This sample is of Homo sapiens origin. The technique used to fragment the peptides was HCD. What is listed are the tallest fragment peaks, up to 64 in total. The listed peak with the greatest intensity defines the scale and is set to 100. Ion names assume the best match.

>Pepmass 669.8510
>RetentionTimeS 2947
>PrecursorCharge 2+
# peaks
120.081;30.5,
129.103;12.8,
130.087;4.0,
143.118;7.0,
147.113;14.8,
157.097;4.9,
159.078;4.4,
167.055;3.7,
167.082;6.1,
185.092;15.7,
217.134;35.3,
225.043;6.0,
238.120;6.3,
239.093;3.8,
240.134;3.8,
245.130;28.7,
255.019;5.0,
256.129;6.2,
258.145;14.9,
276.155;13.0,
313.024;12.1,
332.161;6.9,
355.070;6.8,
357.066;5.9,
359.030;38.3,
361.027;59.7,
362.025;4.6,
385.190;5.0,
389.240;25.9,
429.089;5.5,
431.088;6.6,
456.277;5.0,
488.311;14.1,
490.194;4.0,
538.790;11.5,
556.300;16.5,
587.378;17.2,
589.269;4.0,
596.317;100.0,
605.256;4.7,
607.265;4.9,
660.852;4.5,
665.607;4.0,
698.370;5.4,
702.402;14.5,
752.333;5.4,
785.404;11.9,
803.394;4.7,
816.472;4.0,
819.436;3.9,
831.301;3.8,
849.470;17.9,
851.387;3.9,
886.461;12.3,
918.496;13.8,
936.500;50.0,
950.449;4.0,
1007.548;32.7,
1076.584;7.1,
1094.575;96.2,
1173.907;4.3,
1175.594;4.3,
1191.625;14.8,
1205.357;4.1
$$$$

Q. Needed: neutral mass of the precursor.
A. It is 1337.687 Da, since (m/z − 1.00728) × 2 gives that value.

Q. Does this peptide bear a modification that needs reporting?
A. No, none to report.

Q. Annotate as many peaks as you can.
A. y1 = 147.113, y2 = 276.155, y3 = 389.240, y4 = 488.311, y5 = 587.378, y6 = 702.402, y7 = 849.470, y8 = 936.500, y9 = 1007.548, y10 = 1094.575, y11 = 1191.625, y11^2 = 596.317, b2 = 245.130, b3 = 332.161, b7 = 752.333, b8 = 851.387, b9 = 950.449, y1-H2O = 129.103, y1-NH3 = 130.087, y2-H2O = 258.145, y8-H2O = 918.496, y10-H2O^2 = 538.790, b4-H2O = 385.190, a2 = 217.134, precursor-H2O^2 = 660.852, internal PS-CO = 157.097, internal SA = 159.078, internal PS-H2O = 167.082, internal PS = 185.092, internal PSA-H2O = 238.120, internal PSA = 256.129, internal PSASFD = 605.256, immonium F = 120.081

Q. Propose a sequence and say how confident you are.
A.
- FPSASFDVVLEK: firm

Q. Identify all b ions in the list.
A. b2, b3, b7, b8 and b9.

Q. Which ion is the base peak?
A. m/z 596.317 represents y11^2, namely the last 11 residues (PSASFDVVLEK), charge 2+.

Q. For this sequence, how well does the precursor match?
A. A theoretical m/z of 669.8506 puts the error at +0.5 ppm.